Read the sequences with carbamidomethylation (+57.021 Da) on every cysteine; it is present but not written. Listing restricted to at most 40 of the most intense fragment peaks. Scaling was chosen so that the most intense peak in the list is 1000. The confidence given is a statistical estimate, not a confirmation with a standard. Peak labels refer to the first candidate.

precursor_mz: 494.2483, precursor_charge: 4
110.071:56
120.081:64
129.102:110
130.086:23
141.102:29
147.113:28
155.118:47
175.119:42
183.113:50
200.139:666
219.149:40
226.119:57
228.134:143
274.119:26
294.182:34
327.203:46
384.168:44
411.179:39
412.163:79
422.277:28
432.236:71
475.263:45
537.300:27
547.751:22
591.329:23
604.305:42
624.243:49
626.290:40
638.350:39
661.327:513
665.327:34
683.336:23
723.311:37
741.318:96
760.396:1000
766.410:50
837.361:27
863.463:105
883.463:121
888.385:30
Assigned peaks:
y1 147.113
y2 294.182
y3 422.277
y4 537.300
y5 638.350
y7 766.410
y8 863.463
y8^2 432.236
y1-H2O 129.102
y1-NH3 130.086
b2-H2O 274.119
b3-H2O 411.179
b3-NH3 412.163
b5-NH3 624.243
b6-NH3 723.311
b7-NH3 837.361
b9-NH3^2 547.751
immonium H 110.071
immonium F 120.081
Top candidate: QYHPDVNKEPGATDKFK, 0.90
PTMs: none
Error: -0.1 ppm
Intensity explained: 23%
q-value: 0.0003
Order not fixed by the main ion series: Q1-E9, G11-A12
Likely interfering peptide: NIVGENVSR (2+, m/z 494.26): y1 175.119, b2 228.134, b3 327.203, y4 475.263, y5 604.305, y6 661.327, y7 760.396

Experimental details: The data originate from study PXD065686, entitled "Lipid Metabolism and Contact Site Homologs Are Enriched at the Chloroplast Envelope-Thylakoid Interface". The sample was obtained from Lathyrus oleraceus. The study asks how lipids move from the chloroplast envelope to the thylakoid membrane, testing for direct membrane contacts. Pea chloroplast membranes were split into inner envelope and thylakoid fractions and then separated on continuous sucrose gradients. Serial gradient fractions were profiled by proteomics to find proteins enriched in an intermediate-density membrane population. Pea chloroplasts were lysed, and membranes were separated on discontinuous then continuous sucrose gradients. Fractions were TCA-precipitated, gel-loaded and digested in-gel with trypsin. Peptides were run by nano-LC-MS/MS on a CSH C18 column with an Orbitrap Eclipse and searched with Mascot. The sample: material: chloroplast membrane fraction; extract: sucrose gradient membrane fraction, in-gel tryptic digest. Proteins were subjected to digestion with trypsin. Spectra were acquired on Orbitrap Eclipse.